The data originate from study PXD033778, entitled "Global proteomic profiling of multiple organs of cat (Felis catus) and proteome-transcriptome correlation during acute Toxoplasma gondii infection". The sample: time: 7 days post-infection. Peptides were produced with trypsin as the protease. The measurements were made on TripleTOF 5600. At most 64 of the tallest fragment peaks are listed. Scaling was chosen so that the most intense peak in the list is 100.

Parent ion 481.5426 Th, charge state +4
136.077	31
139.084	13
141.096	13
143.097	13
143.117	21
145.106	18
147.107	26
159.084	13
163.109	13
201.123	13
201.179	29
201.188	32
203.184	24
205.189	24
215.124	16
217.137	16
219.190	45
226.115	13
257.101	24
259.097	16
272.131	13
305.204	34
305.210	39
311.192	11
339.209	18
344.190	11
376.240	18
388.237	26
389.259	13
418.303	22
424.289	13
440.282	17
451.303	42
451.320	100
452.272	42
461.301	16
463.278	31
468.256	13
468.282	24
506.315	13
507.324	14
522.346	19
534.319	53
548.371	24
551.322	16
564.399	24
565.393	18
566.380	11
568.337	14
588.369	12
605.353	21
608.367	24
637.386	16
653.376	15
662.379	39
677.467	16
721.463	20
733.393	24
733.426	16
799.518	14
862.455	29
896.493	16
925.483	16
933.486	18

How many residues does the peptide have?
The peptide is 14 residues long.

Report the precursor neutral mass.
(m/z − 1.00728) × 4 = 1922.141 Da.

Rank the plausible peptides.
[iTRAQ8plex]-TGAAGAEALSLLLK[iTRAQ8plex] (confident, 99%)

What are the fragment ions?
305.210 intact tag, 451.320 y1, 463.278 b2, 506.315 a3, 534.319 b3, 564.399 y2, 605.353 b4, 662.379 b5, 733.426 b6, 862.455 b7, 933.486 b8

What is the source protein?
KAT8 regulatory NSL complex subunit 3 (KANSL3, A0ABI7XG92), residues 237 to 250.